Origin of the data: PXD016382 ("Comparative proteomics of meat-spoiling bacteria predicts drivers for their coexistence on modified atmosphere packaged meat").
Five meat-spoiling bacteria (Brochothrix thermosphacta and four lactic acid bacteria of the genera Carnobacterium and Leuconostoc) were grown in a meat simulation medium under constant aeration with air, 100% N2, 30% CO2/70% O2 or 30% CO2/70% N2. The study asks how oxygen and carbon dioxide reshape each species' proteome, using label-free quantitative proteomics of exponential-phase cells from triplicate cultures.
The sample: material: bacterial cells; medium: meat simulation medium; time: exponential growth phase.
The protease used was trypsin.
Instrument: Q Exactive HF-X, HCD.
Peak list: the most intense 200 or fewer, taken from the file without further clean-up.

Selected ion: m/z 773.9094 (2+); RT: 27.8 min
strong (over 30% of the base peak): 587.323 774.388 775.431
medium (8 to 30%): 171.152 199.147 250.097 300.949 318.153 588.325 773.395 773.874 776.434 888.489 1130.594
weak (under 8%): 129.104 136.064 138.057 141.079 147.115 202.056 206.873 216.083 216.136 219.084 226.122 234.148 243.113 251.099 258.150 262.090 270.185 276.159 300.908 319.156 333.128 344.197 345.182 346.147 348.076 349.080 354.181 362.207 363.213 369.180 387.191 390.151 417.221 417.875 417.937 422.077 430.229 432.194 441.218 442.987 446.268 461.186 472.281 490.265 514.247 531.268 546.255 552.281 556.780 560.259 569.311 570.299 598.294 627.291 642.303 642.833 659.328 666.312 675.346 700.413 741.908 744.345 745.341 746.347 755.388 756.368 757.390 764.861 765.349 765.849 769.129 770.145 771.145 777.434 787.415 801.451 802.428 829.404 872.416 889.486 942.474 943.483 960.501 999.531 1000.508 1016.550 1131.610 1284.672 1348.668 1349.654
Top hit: VVAM[Oxidation]NQSTIPQQSK (99%)
Molecular formula: C64H111N19O23S; Calculated mass: 1545.7821 Da; Precursor mass error: +14.3 ppm; From protein: Cell division protein SepF (sepF, A0AAW9K9C4); Species: Carnobacterium maltaromaticum; Observed mass: 1545.804 Da; Order taken from the database: none
Peak labels: 147.12 -> y1 +K, 234.15 -> y2 +S, 362.21 -> y3 +Q, 490.27 -> y4 +Q, 587.32 -> y5 +P, 700.41 -> y6 +I, 801.45 -> y7 +T, 888.49 -> y8 +S, 1016.55 -> y9 +Q, 1130.59 -> y10 +N, 1348.67 -> y12 +AM[Oxidation], 199.15 -> b2 +VV, 270.19 -> b3 +A, 417.22 -> b4 +M[Oxidation], 531.27 -> b5 +N, 659.33 -> b6 +Q, 960.50 -> b9 +STI, 129.10 -> y1-H2O, 216.14 -> y2-H2O, 344.20 -> y3-H2O, 345.18 -> y3-NH3, 569.31 -> y5-H2O, 570.30 -> y5-NH3, 999.53 -> y9-NH3, 1284.67 -> y12-CH4SO, 514.25 -> b5-NH3, 642.30 -> b6-NH3, 829.40 -> b8-H2O, 942.47 -> b9-H2O, 171.15 -> a2, 741.91 -> prec-CH4SO²⁺, 219.08 -> int. AM[Oxidation], 226.12 -> int. PQ, 243.11 -> int. NQ, 262.09 -> int. M[Oxidation]N, 318.15 -> int. VAM[Oxidation], 333.13 -> int. AM[Oxidation]N, 354.18 -> int. PQQ, 390.15 -> int. M[Oxidation]NQ, 432.19 -> int. VAM[Oxidation]N, 461.19 -> int. AM[Oxidation]NQ, 319.16 -> int. VAM[Oxidation] M+1, 363.21 -> y3 M+1, 588.33 -> y5 M+1, 889.49 -> y8 M+1, 943.48 -> b9-H2O M+1